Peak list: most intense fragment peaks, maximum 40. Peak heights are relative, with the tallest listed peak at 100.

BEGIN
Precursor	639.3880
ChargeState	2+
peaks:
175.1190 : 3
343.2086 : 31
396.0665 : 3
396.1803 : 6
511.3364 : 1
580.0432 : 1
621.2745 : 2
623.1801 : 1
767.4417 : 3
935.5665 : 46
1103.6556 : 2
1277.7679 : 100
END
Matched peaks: 1277.7679 [p+], 935.5665 [b9+], 343.2086 [y3+], 175.1190 [y1+], 767.4417 [y7+], 1103.6556 [b11+], 511.3364 [b5+]
First choice: AGIIRPVLDPAR (90%)
Mods: none
Theoretical neutral mass: 1276.7616 Da
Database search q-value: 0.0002
Precursor neutral mass: 1276.761 Da
Stretches of unproven order: A1-R5, P6-D9, P10-A11

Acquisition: Proteins were subjected to digestion with trypsin. Instrument for these spectra: Orbitrap Fusion Lumos. Charge deconvolution was applied to those fragments whose charge was readable.